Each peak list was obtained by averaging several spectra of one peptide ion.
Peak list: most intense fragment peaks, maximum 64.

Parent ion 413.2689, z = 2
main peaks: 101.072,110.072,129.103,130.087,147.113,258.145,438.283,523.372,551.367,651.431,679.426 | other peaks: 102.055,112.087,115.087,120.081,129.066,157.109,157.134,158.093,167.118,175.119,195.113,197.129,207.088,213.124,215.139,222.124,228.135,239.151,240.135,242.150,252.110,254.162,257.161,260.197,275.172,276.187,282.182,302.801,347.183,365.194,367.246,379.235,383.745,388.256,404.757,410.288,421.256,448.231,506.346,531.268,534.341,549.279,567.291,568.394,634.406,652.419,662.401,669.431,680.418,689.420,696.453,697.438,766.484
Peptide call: RPLALQK
Assignment confidence: near certain, 99%
Molecular formula: C37H68N12O9
Monoisotopic mass: 824.5232 Da
Bonds covered: 6 of 6
Residues the ladder does not order: none
Peak identities: 101.07: imm. Q, 112.09: imm. R-17, 129.10: y(1)-18, 130.09: y(1)-17, 147.11: y(1), 242.15: internal-LQ, 254.16: b(2), 257.16: y(2)-18, 258.15: y(2)-17, 275.17: y(2), 276.19: b(5)^2, 282.18: internal-PLA, 367.25: b(3), 388.26: y(3), 404.76: prec-17^2, 410.29: a(4), 421.26: b(4)-17, 438.28: b(4), 523.37: a(5), 534.34: b(5)-17, 551.37: b(5), 651.43: a(6), 662.40: b(6)-17, 669.43: y(6), 679.43: b(6), 680.42: b(6)+i

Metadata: This sample is of Escherichia coli origin. Fragmentation = HCD.